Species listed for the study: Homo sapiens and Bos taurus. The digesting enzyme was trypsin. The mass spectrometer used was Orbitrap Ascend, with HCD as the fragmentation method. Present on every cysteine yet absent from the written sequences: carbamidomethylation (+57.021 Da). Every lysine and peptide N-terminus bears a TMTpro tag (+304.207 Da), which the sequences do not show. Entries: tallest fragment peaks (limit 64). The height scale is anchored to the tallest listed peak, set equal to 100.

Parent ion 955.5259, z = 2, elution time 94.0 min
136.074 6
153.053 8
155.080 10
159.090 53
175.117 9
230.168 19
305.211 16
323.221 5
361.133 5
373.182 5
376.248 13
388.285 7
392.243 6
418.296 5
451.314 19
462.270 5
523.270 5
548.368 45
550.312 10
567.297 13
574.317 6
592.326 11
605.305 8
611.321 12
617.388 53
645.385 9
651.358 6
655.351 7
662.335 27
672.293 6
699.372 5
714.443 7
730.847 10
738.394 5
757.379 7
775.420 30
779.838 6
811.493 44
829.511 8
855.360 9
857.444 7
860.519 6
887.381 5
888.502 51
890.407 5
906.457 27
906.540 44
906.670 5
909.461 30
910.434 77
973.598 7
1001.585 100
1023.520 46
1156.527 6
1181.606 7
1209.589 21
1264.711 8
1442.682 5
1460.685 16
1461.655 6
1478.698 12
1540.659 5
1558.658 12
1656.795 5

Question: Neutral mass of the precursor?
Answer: With 1.00728 as the proton mass, (m/z − 1.00728) × 2 = 1909.037 Da.

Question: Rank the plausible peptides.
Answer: {"AGGGDLLLPPS(ph)PK": 0.99}

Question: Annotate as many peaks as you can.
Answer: 451.314 y1 +K | 548.368 y2 +P | 909.461 y5 +PPS(ph) | 376.248 b1 +A | 662.335 b5 | 775.420 b6 +L | 888.502 b7 +L | 1001.585 b8 +L | 617.388 y3-H3PO4 | 714.443 y4-H3PO4 | 811.493 y5-H3PO4 | 1264.711 b11-H3PO4 | 906.540 precursor-H3PO4 2+ | 305.211 whole tag

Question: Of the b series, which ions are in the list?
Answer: b1, b5, b6, b7 and b8.